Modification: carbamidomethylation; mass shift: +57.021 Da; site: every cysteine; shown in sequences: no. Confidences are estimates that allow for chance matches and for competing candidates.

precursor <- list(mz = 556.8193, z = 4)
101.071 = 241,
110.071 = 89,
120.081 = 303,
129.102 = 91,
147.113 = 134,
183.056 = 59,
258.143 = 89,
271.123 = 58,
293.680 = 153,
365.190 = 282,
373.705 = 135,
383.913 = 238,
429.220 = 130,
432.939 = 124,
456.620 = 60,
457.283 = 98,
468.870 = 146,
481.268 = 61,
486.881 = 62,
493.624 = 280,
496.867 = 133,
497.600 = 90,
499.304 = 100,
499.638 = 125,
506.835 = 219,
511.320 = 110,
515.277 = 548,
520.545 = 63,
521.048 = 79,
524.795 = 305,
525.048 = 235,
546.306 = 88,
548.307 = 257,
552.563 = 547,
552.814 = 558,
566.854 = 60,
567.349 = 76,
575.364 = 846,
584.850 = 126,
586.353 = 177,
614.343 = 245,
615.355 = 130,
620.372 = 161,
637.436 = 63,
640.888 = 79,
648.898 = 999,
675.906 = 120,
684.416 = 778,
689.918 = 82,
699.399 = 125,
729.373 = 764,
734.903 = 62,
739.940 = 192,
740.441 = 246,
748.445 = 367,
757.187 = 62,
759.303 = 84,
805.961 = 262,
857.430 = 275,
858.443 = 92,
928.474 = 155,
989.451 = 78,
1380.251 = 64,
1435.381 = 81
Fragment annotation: immonium Q at 101.071, immonium H at 110.071, immonium F at 120.081, y1-H2O at 129.102, y1 at 147.113, b4^2+ at 258.143, b6^2+ at 365.190, y9^3+ at 383.913, b7^2+ at 429.220, y10^3+ at 432.939, y11^3+ at 456.620, y12^3+ at 499.304, y12^3+ isotope at 499.638, y8^2+ at 506.835, b4 at 515.277, p-NH3^4+ at 552.563, p-NH3^4+ isotope at 552.814, y9-NH3^2+ at 566.854, y9^2+ at 575.364, a5 at 586.353, b5 at 614.343, y10^2+ at 648.898, y11-NH3^2+ at 675.906, y11^2+ at 684.416, b6 at 729.373, y12-NH3^2+ at 739.940, y12-NH3^2+ isotope at 740.441, y12^2+ at 748.445, y13^2+ at 805.961, b7 at 857.430, b8 at 928.474
Best candidate: IRMNVDQAFHELVRVIRK
P(correct): 0.90
PTMs: none | Calculated mass: 2223.2423 Da | Error: +2.6 ppm | Matched intensity: 71% | Organism: Homo sapiens | Precursor neutral mass: 2223.248 Da

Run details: The sample was taken from Homo sapiens. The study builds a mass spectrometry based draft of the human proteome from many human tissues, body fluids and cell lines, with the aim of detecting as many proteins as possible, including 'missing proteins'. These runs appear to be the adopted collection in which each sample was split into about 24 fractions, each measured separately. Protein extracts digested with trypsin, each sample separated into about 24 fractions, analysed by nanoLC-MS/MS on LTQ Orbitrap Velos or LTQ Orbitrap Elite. The enzyme used for digestion was trypsin. The fragments were produced by HCD.